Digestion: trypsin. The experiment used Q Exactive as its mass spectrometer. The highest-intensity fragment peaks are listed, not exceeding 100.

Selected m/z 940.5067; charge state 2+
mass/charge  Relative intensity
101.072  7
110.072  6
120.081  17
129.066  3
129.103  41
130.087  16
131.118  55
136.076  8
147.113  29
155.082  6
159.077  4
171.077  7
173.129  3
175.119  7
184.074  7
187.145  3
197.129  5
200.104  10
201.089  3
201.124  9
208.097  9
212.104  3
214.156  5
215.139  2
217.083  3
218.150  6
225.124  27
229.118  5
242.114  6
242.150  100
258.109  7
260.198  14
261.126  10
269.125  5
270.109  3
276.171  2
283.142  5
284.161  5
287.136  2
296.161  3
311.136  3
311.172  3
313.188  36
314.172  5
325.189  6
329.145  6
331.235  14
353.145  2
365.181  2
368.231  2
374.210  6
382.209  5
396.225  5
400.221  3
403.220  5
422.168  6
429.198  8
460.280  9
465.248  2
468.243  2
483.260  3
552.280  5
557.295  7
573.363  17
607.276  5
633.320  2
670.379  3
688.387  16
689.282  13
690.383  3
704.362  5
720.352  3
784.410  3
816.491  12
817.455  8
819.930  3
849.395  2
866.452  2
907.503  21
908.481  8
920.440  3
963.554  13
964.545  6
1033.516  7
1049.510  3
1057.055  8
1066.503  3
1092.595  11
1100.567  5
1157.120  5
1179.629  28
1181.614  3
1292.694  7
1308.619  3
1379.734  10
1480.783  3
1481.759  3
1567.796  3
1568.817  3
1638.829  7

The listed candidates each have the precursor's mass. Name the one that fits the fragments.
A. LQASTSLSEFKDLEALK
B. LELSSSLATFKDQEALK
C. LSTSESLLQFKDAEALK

Answer: A, LQASTSLSEFKDLEALK.

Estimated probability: 0.99
Peak assignments: imm. Q = 101.072 | imm. F = 120.081 | y1-18 = 129.103 | y1-17 = 130.087 | y1 = 147.113 | internal-AS = 159.077 | internal-SL-28 = 173.129 | internal-QA = 200.104 | internal-EA = 201.089 | internal-SL = 201.124 | a2 = 214.156 | internal-SE = 217.083 | b2-17 = 225.124 | internal-DL = 229.118 | b2 = 242.150 | y2 = 260.198 | internal-QAS-18 = 269.125 | internal-FK = 276.171 | internal-QAS = 287.136 | b3-17 = 296.161 | b3 = 313.188 | internal-LEA = 314.172 | y3 = 331.235 | b4-18 = 382.209 | b4 = 400.221 | internal-DLEA = 429.198 | y4 = 460.280 | b5-18 = 483.260 | y5 = 573.363 | y6-18 = 670.379 | y6 = 688.387 | y12(2+) = 690.383 | y14(2+) = 784.410 | y7 = 816.491 | y15(2+) = 819.930 | y8 = 963.554 | y9 = 1092.595 | y10 = 1179.629 | y11 = 1292.694 | y12 = 1379.734 | y13 = 1480.783 | y14 = 1567.796 | y15 = 1638.829